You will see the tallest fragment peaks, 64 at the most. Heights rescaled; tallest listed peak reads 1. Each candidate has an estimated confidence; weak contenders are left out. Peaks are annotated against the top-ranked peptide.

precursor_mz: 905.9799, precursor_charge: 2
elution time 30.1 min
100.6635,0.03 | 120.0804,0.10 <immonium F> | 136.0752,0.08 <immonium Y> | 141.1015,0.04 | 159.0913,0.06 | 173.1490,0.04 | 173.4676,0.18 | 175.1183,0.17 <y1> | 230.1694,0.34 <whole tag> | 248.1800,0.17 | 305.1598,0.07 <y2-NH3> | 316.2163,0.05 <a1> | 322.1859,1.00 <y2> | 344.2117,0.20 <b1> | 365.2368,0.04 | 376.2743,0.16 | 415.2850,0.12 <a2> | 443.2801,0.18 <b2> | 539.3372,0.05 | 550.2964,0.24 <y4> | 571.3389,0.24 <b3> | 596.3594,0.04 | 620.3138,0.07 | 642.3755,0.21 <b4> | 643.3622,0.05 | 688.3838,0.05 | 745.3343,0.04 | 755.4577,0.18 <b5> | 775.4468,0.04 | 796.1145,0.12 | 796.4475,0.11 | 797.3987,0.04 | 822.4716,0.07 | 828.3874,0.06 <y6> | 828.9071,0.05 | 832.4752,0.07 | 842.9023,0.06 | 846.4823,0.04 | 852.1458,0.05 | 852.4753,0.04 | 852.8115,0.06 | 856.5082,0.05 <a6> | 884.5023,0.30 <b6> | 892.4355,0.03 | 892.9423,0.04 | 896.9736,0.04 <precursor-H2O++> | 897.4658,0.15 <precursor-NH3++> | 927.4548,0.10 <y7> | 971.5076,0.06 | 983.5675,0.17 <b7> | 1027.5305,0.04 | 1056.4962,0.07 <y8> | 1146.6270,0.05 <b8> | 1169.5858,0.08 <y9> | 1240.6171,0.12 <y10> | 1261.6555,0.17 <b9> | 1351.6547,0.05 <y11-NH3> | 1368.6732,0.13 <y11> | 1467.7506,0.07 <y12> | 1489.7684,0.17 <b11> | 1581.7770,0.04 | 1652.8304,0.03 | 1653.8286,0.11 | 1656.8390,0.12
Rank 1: [TMT6plex]-NVQALEVYDIDFR, probability 99%
Modifications: a TMT 6/10/11-plex tag on the N-terminus; Monoisotopic mass: 1809.9464 Da; Explained intensity: 69%; Bond coverage: 11 of 12; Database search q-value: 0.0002; Taxon: Chaetomium thermophilum; Measured neutral mass: 1809.945 Da

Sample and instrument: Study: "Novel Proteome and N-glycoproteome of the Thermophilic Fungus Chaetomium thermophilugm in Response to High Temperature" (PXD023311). Origin (species): Thermochaetoides thermophila. Conditions of this sample: strain: CGMCC 3.17990; material: mycelium; medium: CCM medium; time: 3 days growth; temperature: 30, 50 and 55 °C mixed in one TMT set; fraction: 14. The enzyme used for digestion was trypsin. Acquisition: HCD on Q Exactive Plus.